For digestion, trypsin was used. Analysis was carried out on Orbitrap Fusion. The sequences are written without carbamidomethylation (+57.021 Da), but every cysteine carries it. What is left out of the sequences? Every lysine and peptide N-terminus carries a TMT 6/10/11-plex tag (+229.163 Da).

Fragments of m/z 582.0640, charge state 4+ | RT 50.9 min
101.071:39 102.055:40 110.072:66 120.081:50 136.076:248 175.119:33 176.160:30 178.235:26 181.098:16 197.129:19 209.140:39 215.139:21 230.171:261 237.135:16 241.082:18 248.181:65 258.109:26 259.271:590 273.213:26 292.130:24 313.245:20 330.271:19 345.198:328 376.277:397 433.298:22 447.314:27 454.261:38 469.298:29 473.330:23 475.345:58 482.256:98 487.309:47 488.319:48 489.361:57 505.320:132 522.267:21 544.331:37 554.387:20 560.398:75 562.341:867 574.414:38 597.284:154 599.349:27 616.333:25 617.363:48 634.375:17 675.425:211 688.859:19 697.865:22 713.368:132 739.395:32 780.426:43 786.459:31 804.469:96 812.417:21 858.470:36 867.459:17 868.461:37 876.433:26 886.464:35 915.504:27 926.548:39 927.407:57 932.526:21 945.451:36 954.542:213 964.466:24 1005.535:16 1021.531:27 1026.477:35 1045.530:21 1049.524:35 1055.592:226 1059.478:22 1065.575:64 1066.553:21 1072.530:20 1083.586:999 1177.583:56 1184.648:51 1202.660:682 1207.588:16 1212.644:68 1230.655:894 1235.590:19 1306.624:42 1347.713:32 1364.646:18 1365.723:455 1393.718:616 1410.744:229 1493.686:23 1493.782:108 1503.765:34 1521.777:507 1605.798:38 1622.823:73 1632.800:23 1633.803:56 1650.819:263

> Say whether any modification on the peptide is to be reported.
Yes; deamidation on N1 and deamidation on Q12.

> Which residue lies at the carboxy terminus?
Lysine (K)

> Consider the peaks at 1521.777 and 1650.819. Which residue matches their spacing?
The two peaks differ by 129.042; this matches glutamate (E), residue mass 129.043.

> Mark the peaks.
y1 376.277, y2 505.320, y3 562.341, y4 675.425, y5 804.469, y6 932.526, b1 345.198, b2 482.256, b3 597.284, b4 954.542, b5 1083.586, b6 1230.655, b7 1393.718, b8 1521.777, b9 1650.819, y2-18 487.309, y3-18 544.331, y5-18 786.459, y6-17 915.504, b5-18 1065.575, b5-17 1066.553, b6-18 1212.644, b8-18 1503.765, b9-18 1632.800, b9-17 1633.803, a2 454.261, a4 926.548, a5 1055.592, a6 1202.660, a7 1365.723, a8 1493.782, a9 1622.823, int QE 258.109, int YQ 292.130, int KEF 634.375, int HDKE 739.395, immonium Q 101.071, immonium E 102.055, immonium H 110.072, immonium F 120.081, immonium Y 136.076, cleaved tag 230.171

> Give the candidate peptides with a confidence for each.
N(deam)HDKEFYQEIGQ(deam)K (near certain)